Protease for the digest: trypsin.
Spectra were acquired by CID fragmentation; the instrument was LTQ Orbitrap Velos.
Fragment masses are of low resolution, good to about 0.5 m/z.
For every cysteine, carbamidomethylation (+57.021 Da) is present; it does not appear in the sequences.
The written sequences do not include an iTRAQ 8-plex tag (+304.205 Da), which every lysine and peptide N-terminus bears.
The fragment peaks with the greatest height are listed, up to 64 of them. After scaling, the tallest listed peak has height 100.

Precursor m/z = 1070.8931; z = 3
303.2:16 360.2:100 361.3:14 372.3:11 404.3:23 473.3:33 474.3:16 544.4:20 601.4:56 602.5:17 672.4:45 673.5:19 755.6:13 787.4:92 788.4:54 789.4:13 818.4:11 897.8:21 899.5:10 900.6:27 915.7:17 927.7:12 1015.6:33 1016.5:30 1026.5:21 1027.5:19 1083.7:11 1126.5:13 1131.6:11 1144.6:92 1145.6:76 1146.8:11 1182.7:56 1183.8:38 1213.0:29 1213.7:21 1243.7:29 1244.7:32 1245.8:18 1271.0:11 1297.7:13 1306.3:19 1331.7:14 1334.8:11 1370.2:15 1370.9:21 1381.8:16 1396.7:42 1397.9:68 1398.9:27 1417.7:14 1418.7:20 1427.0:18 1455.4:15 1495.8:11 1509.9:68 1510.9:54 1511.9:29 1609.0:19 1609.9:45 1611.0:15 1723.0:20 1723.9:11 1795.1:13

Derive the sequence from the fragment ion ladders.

At charge 3+, a precursor m/z of 1070.8931 gives a neutral mass of 3209.657 Da.

Here is the y series, read from the C-terminus and starting from water plus a proton (19.018):
y2 303.2: +284.2 = a gap, perhaps F + H, or H + M(+15.99), or Q + R
y3 360.2: +57.0 = G
y4 473.3: +113.1 = L/I
y5 544.4: +71.1 = A
y6 601.4: +57.0 = G
y7 672.4: +71.0 = A
y8 787.4: +115.0 = D
y9 900.6: +113.2 = L/I
y10 1015.6: +115.0 = D
y11 1144.6: +129.0 = E
y12 1243.7: +99.1 = V
y14 1417.7: +174.0 = tentatively S + S
Difference between MH+ and the last y ion: 1793.0 = an unread stretch

We read the b series from the N-terminus, starting from a proton (1.007):
b1 404.3: +403.3 = V with the terminal +304.21
b 1026.5: +622.2 = an unread stretch
b 1083.7: +57.2 = G
b 1182.7: +99.0 = V
b 1297.7: +115.0 = D
b 1396.7: +99.0 = V
b 1509.9: +113.2 = L/I
b 1609.0: +99.1 = V
b 1723.0: +114.0 = N

Given the precursor mass, the b ion at 1723.0 and the y ion at 1417.7 break bonds that are 71.0 apart: A

Putting the steps together: V[622.2 Da]GVDVLVNA[174.0 Da]VEDLDAGALG[284.2 Da]. This is not a full sequence. Read L as L or I.

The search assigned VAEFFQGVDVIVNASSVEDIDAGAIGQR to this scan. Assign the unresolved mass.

622.2 Da is AEFFQ, whose residues add up to 622.275.
174.0 Da is SS, whose residues add up to 174.064.
284.2 Da is QR, whose residues add up to 284.160.
Whole peptide: calculated 3209.651 Da, measured 3209.657.

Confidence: 0.99
Ion assignments: 303.2 y(2) | 360.2 y(3) | 473.3 y(4) | 544.4 y(5) | 601.4 y(6) | 672.4 y(7) | 787.4 y(8) | 900.6 y(9) | 1015.6 y(10) | 1144.6 y(11) | 1243.7 y(12) | 1417.7 y(14) | 404.3 b(1) | 1026.5 b(6) | 1083.7 b(7) | 1182.7 b(8) | 1297.7 b(9) | 1396.7 b(10) | 1509.9 b(11) | 755.6 b(11)++ | 1609.0 b(12) | 1723.0 b(13) | 897.8 b(14)++ | 1213.0 b(20)++ | 1370.2 b(24)++ | 1126.5 y(11)-H2O | 361.3 y(3) M+1 | 602.5 y(6) M+1 | 673.5 y(7) M+1 | 788.4 y(8) M+1 | 1145.6 y(11) M+1 | 1183.8 b(8) M+1 | 1510.9 b(11) M+1 | 1723.9 b(13) M+1